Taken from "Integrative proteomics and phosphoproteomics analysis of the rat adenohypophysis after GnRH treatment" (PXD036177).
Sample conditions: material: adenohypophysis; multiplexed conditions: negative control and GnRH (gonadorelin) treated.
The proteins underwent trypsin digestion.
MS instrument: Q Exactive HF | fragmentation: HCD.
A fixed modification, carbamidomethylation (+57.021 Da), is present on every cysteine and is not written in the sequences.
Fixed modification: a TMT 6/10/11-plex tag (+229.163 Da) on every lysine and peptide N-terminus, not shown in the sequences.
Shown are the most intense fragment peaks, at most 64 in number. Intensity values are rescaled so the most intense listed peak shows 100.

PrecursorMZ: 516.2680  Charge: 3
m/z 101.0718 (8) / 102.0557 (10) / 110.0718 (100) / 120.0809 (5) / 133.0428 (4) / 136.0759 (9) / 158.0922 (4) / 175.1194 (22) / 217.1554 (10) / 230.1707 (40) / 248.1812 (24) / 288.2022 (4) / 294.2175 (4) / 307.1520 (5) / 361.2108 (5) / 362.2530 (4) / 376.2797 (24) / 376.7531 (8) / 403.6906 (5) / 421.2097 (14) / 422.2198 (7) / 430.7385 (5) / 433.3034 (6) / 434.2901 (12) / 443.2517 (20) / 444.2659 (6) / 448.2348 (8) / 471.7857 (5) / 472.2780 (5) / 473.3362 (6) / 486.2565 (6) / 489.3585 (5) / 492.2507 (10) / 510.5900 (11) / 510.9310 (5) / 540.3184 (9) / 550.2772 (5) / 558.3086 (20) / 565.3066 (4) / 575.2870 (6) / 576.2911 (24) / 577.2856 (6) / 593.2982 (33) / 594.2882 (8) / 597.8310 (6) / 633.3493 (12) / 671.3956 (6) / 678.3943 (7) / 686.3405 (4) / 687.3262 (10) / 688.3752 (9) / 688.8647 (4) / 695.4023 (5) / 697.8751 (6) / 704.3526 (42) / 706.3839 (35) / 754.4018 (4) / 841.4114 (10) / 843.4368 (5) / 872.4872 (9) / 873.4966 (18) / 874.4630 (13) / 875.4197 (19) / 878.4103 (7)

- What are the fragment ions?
  175.12	y1 +R
288.20	y2 +I
448.23	y3 +C
576.29	y4 +Q
704.35	y5 +Q
841.41	y6 +H
421.21	y6^2+
361.21	b1 +M
492.25	b2 +M
593.30	b3 +T
706.38	b4 +L
843.44	b5 +H
422.22	b5^2+
486.26	b6^2+ +Q
550.28	b7^2+ +Q
158.09	y1-17
687.33	y5-17
575.29	b3-18
688.38	b4-18
565.31	a3
510.59	parent-17^3+
101.07	imm Q
110.07	imm H
133.04	imm C(cam)
230.17	whole tag

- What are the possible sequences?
  MMTLHQQCIR
Chance of being right: 99%

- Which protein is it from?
  Elongin-A (Eloa, Q63187), residues 547 to 556.